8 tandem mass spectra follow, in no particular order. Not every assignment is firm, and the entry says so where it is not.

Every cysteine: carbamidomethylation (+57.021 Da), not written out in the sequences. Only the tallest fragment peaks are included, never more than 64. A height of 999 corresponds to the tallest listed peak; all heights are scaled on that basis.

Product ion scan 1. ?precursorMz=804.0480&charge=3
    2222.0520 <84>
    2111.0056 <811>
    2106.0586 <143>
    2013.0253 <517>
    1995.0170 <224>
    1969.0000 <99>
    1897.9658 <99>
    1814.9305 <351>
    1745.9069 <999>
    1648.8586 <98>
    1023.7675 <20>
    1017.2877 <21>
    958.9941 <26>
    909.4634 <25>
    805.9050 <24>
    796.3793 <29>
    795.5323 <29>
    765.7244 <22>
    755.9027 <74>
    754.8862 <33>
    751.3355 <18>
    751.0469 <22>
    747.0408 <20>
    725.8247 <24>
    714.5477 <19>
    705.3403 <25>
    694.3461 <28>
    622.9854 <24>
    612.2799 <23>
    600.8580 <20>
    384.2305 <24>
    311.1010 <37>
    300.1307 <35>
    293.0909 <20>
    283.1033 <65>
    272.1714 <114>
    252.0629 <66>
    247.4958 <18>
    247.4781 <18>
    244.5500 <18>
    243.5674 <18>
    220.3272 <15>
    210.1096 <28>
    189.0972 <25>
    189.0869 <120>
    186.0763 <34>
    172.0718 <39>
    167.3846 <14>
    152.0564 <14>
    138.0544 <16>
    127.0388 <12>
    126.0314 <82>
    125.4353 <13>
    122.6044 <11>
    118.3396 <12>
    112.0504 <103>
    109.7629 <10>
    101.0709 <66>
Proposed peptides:
  GNQPTS[Phospho]PPYENQLHPLREPR: likely, 80%
  GNQPT[Phospho]SPPYENQLHPLREPR: long shot, 10%
Peak labels, taking the likeliest candidate:
101.0709,imm(Q)
172.0718,b2
272.1714,y2
283.1033,b3-NH3
300.1307,b3
384.2305,y6++
1648.8586,y13
1745.9069,y14
1814.9305,y15-H3PO4
2013.0253,y17-H3PO4
2111.0056,y17
2222.0520,y18-NH3

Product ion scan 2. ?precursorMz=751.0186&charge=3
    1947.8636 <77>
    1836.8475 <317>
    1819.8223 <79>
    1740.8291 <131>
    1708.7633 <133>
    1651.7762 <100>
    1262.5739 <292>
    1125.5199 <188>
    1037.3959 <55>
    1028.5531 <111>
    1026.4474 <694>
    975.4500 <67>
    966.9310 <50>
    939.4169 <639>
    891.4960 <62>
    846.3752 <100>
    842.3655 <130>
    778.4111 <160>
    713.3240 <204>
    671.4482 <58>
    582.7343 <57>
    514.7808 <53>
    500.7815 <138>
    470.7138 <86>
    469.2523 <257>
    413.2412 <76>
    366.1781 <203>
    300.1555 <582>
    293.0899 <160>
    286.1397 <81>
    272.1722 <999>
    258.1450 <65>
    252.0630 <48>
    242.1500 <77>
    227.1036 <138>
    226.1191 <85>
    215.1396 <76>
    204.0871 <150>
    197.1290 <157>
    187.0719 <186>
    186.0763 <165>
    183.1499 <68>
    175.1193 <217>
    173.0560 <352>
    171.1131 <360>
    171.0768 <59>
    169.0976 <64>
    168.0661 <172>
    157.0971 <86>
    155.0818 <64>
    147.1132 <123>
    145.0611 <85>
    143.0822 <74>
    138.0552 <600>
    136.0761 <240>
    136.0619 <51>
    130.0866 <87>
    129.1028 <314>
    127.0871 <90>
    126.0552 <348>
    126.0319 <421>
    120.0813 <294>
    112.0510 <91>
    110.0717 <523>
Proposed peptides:
  LGEIIDHLHVSPEEDQS[Phospho]PR: near certain, 99%
Molecular formula: C93H148N27O36P
Explained intensity: 51%
Peak labels:
110.0717,imm(H)
171.1131,b2
175.1193,y1
187.0719,int. GE
227.1036,int. PE
272.1722,y2
300.1555,b3
366.1781,int. IDH
413.2412,b4
469.2523,y4-H3PO4
514.7808,b9++
713.3240,y6-H3PO4
778.4111,b7
842.3655,y7-H3PO4
891.4960,b8
939.4169,y8-H3PO4
1026.4474,y9-H3PO4
1028.5531,b9
1037.3959,y8
1125.5199,y10-H3PO4
1262.5739,y11-H3PO4
1740.8291,y15-H3PO4

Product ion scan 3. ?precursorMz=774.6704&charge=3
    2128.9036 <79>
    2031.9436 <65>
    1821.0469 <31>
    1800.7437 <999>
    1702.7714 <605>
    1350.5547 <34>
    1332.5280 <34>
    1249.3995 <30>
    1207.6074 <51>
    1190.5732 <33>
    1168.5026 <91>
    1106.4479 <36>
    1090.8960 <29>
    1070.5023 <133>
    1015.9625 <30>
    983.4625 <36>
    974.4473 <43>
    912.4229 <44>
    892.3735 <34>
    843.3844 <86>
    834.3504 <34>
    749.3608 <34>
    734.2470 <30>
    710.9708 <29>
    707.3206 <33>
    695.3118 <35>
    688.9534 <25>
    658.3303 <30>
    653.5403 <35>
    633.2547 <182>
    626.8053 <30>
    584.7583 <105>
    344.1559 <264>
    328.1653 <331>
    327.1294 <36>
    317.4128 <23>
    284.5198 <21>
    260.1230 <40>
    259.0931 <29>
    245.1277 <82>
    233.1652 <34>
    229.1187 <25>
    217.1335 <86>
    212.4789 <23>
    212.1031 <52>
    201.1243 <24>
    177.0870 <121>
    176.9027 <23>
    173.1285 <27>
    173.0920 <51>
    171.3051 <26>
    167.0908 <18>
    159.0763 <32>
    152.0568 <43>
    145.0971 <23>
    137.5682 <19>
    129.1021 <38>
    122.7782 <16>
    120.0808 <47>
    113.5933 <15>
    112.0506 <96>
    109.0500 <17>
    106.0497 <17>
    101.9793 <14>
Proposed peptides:
  KVS[Phospho]GKDPFGGDPFGSEDPFTAS: toss-up, 60%
Peak labels:
106.0497,y1
120.0808,imm(F)
145.0971,int. TA-CO
159.0763,y2-H2O
173.0920,int. TA
177.0870,y2
217.1335,int. PF-CO
245.1277,int. PF
260.1230,y3-H2O
327.1294,int. GGDP
584.7583,b11++
633.2547,int. PFGSED
695.3118,b6
834.3504,b16-H2O++
892.3735,y9-H2O
1168.5026,b11
1702.7714,b17-H3PO4
1800.7437,b17
2128.9036,b20-NH3

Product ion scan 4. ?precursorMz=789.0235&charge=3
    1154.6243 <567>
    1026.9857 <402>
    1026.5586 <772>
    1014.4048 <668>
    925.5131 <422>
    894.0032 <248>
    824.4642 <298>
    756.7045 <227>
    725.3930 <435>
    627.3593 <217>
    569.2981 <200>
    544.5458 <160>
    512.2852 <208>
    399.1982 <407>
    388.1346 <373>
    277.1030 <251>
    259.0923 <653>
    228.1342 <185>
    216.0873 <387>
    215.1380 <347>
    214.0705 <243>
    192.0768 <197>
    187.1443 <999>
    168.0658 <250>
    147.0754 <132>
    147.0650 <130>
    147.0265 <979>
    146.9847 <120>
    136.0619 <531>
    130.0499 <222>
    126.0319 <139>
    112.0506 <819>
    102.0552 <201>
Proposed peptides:
  TLS[Phospho]QDDDQEVQTTVNVLHDK: very likely, 90%
Molecular formula: C94H154N27O42P
Explained intensity: 49%
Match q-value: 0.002
Peak labels:
102.0552,imm(E)
187.1443,a2
215.1380,b2
228.1342,int. VQ
399.1982,y3
512.2852,y4
569.2981,y10-NH3++
725.3930,y6
824.4642,y7
925.5131,y8
1014.4048,b9-H3PO4
1026.5586,y9
1026.9857,y18-H3PO4++
1154.6243,y10

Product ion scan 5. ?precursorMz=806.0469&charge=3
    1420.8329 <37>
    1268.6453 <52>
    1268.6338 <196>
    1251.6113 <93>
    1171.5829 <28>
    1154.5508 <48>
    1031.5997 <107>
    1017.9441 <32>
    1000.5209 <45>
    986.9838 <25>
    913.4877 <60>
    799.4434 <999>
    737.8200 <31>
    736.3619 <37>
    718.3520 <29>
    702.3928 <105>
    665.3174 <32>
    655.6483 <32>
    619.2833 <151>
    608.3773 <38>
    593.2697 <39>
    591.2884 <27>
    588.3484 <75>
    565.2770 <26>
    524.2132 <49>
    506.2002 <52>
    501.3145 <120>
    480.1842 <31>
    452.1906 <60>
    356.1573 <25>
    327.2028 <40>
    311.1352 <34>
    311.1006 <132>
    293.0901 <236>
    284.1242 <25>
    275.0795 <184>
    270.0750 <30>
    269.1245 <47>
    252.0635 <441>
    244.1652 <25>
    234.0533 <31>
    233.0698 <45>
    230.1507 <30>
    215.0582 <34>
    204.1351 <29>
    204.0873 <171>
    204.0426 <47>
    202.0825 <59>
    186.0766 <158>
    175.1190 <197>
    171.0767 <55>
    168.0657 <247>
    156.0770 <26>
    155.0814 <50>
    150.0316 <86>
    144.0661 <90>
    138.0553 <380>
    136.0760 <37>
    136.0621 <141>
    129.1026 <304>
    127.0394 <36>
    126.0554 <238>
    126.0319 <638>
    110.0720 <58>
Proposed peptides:
  TSSEHIVLNS[Phospho]PGNSNPNSPTKR: long shot, 35%
  TS[Phospho]SEHIVLNSPGNSNPNSPTKR: long shot, 30%
  T[Phospho]SSEHIVLNSPGNSNPNSPTKR: long shot, 15%
  TSS[Phospho]EHIVLNSPGNSNPNSPTKR: long shot, 5%
Peak labels, taking the likeliest candidate:
110.0720,imm(H)
171.0767,b2-H2O
175.1190,y1
269.1245,int. PGN
327.2028,int. VLN
356.1573,int. PGNS
501.3145,y4
524.2132,b5-H2O
588.3484,y5
702.3928,y6
736.3619,b7-H2O
799.4434,y7
913.4877,y8
1000.5209,y9
1154.5508,y11-NH3
1171.5829,y11
1251.6113,y12-NH3
1268.6338,y12

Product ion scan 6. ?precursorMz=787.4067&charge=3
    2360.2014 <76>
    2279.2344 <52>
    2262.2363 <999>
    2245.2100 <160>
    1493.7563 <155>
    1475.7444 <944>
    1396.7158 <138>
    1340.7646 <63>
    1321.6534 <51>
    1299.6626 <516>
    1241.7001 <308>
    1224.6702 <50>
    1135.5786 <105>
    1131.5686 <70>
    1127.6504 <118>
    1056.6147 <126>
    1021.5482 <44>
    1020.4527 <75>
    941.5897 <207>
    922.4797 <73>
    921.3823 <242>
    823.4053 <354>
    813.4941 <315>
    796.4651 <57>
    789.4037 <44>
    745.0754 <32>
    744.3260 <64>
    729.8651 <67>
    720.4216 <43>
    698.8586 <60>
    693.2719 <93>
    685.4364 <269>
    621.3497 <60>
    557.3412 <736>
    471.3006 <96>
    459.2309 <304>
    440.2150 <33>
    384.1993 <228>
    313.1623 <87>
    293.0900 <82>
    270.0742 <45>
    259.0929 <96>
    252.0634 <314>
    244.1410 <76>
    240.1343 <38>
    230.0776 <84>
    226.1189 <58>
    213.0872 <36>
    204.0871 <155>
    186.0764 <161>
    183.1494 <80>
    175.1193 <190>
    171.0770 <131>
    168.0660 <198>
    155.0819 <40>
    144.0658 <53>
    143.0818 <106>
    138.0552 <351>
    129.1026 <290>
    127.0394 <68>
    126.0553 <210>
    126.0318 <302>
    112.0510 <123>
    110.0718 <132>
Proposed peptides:
  RSS[Phospho]APNLDVVNADKQKPALTR: very likely, 90%
  RS[Phospho]SAPNLDVVNADKQKPALTR: long shot, 5%
Molecular formula: C96H167N32O35P
Explained intensity: 39%
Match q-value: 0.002
Peak labels, taking the likeliest candidate:
175.1193,y1
244.1410,b2
313.1623,b3-H3PO4
384.1993,b4-H3PO4
440.2150,int. PNLD
471.3006,y8++
557.3412,y5
621.3497,y11++
685.4364,y6
693.2719,b6
720.4216,y13++
789.4037,b15-H3PO4++
796.4651,y7-NH3
813.4941,y7
823.4053,b8-H3PO4
921.3823,b8
922.4797,b9-H3PO4
941.5897,y8
1020.4527,b9
1021.5482,b10-H3PO4
1056.6147,y9
1127.6504,y10
1135.5786,b11-H3PO4
1224.6702,y11-NH3
1241.7001,y11
1321.6534,b13-H3PO4
1340.7646,y12
2360.2014,parent

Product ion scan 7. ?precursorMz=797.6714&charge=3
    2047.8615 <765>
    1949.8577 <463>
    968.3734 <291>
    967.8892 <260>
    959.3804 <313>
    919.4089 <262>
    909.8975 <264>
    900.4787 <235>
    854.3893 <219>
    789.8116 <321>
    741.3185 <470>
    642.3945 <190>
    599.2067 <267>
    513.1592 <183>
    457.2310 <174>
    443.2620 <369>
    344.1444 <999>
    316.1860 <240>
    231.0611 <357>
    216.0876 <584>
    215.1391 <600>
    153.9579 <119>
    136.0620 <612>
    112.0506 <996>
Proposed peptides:
  DDLLENLSEGDKS[Phospho]PTSS[Phospho]PAQK: toss-up, 40%
  DDLLENLSEGDKS[Phospho]PTS[Phospho]SPAQK: long shot, 10%
  DDLLENLSEGDKSPTS[Phospho]S[Phospho]PAQK: long shot, 10%
  DDLLENLS[Phospho]EGDKSPTSS[Phospho]PAQK: long shot, 10%
Peak labels, taking the likeliest candidate:
231.0611,b2
344.1444,b3
443.2620,y4
457.2310,b4
789.8116,y14++
854.3893,y16-H3PO4++
959.3804,y17-NH3++
967.8892,y17++
2047.8615,y18

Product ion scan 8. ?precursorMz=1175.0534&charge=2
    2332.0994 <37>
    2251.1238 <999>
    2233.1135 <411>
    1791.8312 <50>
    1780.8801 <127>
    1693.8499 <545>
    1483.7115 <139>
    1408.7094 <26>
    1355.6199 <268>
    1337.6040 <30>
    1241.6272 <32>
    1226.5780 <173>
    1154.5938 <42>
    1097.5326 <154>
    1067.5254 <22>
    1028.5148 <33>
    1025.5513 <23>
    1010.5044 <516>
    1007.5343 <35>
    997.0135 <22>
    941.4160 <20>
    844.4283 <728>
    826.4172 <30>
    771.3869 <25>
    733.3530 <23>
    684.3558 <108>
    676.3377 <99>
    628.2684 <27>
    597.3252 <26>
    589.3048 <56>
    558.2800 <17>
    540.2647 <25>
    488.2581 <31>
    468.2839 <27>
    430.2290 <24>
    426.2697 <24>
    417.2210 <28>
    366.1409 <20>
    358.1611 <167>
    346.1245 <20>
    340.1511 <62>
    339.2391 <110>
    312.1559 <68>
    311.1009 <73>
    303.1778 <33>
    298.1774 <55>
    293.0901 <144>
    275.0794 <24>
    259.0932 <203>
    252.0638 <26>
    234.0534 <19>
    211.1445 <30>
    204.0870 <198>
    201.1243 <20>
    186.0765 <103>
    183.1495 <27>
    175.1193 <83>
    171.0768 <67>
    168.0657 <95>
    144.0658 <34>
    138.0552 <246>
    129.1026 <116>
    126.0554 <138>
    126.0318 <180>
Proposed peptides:
  EEVLSPLKEESPS[Phospho]PASTANQR: near certain, 98%
Molecular formula: C95H158N27O40P
Explained intensity: 56%
Peak labels:
175.1193,y1
183.1495,int. PL-CO
201.1243,int. LS
211.1445,int. PL
259.0932,b2
298.1774,int. LSP
303.1778,y2
339.2391,int. PLK
340.1511,b3-H2O
346.1245,int. EES
358.1611,b3
417.2210,y3
426.2697,int. SPLK
468.2839,int. PLKE
488.2581,y4
540.2647,b5-H2O
558.2800,b5
589.3048,y5
597.3252,int. PLKEE
676.3377,y6
684.3558,int. PLKEES
826.4172,y8-H2O
844.4283,y8
997.0135,y19-H3PO4++
1007.5343,b9-H2O
1010.5044,y10-H3PO4
1025.5513,b9
1097.5326,y11-H3PO4
1154.5938,b10
1226.5780,y12-H3PO4
1241.6272,b11
1355.6199,y13-H3PO4
1483.7115,y14-H3PO4
1693.8499,y16-H3PO4
1780.8801,y17-H3PO4
1791.8312,y16

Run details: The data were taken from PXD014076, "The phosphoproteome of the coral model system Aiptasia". The sample analysed here came from Exaiptasia diaphana. Phosphoproteomics of the sea anemone Aiptasia comparing aposymbiotic (symbiont-free) and symbiotic anemones. Protease for the digest: trypsin. Note that fragments of known charge are reported as if singly charged.